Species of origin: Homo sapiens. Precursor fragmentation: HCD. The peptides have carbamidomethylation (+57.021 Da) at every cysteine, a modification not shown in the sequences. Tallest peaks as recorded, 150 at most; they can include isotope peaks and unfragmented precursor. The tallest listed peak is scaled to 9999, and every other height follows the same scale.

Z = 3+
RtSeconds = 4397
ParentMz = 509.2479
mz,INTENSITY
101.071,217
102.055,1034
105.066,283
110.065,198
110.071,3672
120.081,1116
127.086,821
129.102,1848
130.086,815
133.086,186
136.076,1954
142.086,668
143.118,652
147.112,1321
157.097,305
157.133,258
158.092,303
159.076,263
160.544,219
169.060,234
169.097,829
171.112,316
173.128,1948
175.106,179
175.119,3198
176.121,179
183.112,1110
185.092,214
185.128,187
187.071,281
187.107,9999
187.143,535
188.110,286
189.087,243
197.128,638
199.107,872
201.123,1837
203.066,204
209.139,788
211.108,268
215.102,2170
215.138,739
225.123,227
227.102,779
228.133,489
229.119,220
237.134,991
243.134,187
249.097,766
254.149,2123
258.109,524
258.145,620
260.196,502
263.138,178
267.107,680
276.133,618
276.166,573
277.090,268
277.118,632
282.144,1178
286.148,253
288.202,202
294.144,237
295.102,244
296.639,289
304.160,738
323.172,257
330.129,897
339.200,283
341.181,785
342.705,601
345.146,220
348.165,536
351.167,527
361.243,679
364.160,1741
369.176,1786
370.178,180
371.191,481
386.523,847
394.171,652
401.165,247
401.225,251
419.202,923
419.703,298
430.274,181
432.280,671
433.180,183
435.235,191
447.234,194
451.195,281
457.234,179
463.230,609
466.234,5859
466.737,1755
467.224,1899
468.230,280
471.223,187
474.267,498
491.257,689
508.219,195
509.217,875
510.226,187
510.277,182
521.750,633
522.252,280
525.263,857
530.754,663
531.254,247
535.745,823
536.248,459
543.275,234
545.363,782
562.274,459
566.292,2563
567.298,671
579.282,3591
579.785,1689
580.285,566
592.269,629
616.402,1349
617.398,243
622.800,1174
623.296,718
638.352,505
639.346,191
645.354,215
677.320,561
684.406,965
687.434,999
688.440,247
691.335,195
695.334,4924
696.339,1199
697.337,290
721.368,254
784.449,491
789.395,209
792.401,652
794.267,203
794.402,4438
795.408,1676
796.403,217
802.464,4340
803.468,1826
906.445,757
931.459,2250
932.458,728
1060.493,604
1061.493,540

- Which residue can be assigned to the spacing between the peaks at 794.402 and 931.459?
  Taking the difference yields 137.057, in agreement with histidine (H), residue mass 137.059.

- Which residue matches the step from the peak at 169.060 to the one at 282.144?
  The residue mass of leucine or isoleucine (L/I) is 113.084, which matches the gap of 113.084.

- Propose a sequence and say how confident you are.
  [Gln->pyro-Glu]-QGLSPEHVEVYER (99%)

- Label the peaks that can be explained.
  - 175.119: y1
- 304.160: y2
- 467.224: y3
- 566.292: y4
- 695.334: y5
- 794.402: y6
- 931.459: y7
- 1060.493: y8
- 530.754: y8^2+
- 579.282: y9^2+
- 622.800: y10^2+
- 169.060: b2
- 282.144: b3
- 369.176: b4
- 158.092: y1-NH3
- 286.148: y2-H2O
- 677.320: y5-H2O
- 351.167: b4-H2O
- 521.750: b10-NH3^2+
- 254.149: a3
- 341.181: a4
- 143.118: internal GL-CO
- 157.097: internal SP-CO
- 171.112: internal GL
- 173.128: internal LS-CO
- 183.112: internal LS-H2O
- 185.092: internal SP
- 199.107: internal PE-CO
- 201.123: internal LS
- 209.139: internal HV-CO
- 211.108: internal VE-H2O
- 227.102: internal PE
- 229.119: internal VE
- 237.134: internal HV
- 249.097: internal EH-H2O
- 258.145: internal GLS
- 263.138: internal VY
- 267.107: internal EH
- 364.160: internal PEH
- 451.195: internal SPEH
- 463.230: internal PEHV
- 592.269: internal PEHVE
- 691.335: internal PEHVEV
- 101.071: immonium Q
- 102.055: immonium E
- 110.071: immonium H
- 136.076: immonium Y
- 176.121: y1 isotope
- 370.178: b4 isotope
- 468.230: y3 isotope
- 522.252: b10-NH3^2+ isotope
- 531.254: y8^2+ isotope
- 567.298: y4 isotope
- 579.785: y9^2+ isotope
- 580.285: y9^2+ 2nd isotope
- 623.296: y10^2+ isotope
- 696.339: y5 isotope
- 697.337: y5 2nd isotope
- 795.408: y6 isotope
- 932.458: y7 isotope
- 1061.493: y8 isotope

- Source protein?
  Protamine-2 (PRM2, P04554), residues 34 to 46.

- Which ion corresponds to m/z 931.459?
  The peak at m/z 931.459 comes from y7, that is, the last 7 residues (HVEVYER), charge 1+.